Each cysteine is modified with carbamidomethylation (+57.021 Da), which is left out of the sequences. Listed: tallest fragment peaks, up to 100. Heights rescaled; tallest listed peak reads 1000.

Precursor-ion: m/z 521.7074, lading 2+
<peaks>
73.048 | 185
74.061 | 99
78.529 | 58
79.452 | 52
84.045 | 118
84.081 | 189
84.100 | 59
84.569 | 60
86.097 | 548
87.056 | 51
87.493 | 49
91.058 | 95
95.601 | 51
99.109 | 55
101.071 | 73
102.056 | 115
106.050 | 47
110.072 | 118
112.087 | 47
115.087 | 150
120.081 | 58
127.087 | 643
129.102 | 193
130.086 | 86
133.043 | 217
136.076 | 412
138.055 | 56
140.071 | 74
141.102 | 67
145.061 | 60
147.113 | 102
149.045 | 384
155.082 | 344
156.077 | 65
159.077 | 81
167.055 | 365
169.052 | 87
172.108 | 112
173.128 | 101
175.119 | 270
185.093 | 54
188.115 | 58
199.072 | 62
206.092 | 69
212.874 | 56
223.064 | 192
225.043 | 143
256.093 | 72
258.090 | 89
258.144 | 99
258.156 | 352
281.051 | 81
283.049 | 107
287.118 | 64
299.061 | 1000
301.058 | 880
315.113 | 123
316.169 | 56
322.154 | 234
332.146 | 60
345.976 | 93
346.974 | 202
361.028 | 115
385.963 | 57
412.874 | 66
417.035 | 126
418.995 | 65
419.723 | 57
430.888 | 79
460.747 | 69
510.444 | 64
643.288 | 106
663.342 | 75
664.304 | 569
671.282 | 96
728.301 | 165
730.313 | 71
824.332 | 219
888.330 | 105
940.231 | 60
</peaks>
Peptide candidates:
1. GPCGSFDM(ox)R - high, 99%
Elemental formula: C41H63N13O15S2; Calculated monoisotopic mass: 1041.4008 Da; Matched intensity: 28%; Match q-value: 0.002; From protein: ATP-dependent RNA helicase DHX30 (Dhx30, Q99PU8); Position in protein: 1204-1212; Organism: Mus musculus; Precursor neutral mass: 1041.400 Da
Peaks accounted for: 112.09 immonium R-NH3 | 120.08 immonium F | 127.09 a2 | 133.04 immonium C(cam) | 155.08 b2 | 175.12 y1 | 258.16 y2-CH4SO | 287.12 a3 | 315.11 b3 | 322.15 y2 | 664.30 y6-CH4SO | 671.28 y5 | 728.30 y6 | 824.33 y7-CH4SO | 888.33 y7

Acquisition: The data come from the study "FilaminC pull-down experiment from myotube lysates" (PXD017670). Organisms in this study: Homo sapiens and Mus musculus. Pull-down study testing whether FILIP1 and other myotube proteins bind differently to two filamin C (FLNc) fragments. His-tagged FLNc domains 1-3 and domains 18-21 on Ni-NTA beads were used as bait in lysates of differentiated mouse C2 myotubes, with empty beads as control; one gel band per lane was analysed. Sample conditions: strain: C2 myotubes; material: myotube lysate pull-down eluate (gel band). Digestion of the proteins employed trypsin. Mass spectrometer: Q Exactive. Where isotope peaks gave a fragment's charge, it was converted to its singly charged m/z.